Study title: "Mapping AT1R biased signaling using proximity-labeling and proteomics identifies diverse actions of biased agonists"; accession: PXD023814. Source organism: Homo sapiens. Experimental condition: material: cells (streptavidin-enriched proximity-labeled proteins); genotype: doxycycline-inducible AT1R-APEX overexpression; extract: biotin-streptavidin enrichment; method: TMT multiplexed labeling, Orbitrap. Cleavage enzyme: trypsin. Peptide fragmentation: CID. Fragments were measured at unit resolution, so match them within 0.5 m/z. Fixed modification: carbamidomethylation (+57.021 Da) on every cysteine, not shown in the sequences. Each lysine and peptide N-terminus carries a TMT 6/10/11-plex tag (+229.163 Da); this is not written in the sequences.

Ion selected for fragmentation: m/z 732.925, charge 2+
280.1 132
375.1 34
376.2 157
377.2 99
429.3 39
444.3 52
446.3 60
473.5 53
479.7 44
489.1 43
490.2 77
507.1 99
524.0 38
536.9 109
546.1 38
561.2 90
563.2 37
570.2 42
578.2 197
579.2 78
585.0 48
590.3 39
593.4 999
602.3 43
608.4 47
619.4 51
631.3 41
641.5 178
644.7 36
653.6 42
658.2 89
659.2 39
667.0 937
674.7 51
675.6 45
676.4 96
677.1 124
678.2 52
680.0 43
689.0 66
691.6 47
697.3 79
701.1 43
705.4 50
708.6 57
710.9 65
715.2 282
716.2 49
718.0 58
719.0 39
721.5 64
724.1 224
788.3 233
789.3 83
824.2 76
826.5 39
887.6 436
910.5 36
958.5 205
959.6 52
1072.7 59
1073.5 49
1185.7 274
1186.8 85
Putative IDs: {"LNLAFVANLFN": "almost certain, 99%"}
Mods: only the fixed ones | Bonds covered: 7 of 10 | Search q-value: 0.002 | Observed mass: 1463.835 Da | Stretches of unproven order: L1-L3, F10-N11
Annotation: 887.6 -> b6, 1185.7 -> b9, 788.3 -> b5, 724.1 -> p-18^2, 958.5 -> b7, 578.2 -> y5, 641.5 -> b4, 376.2 -> y3-17, 280.1 -> y2, 677.1 -> y6, 507.1 -> y4, 561.2 -> y5-17, 1186.8 -> b9 isotope, 789.3 -> b5 isotope, 579.2 -> y5 isotope, 490.2 -> y4-17, 1072.7 -> b8, 678.2 -> y6 isotope, 959.6 -> b7 isotope, 1073.5 -> b8 isotope, 489.1 -> y4-18, 570.2 -> b3, 429.3 -> a2, 375.1 -> y3-18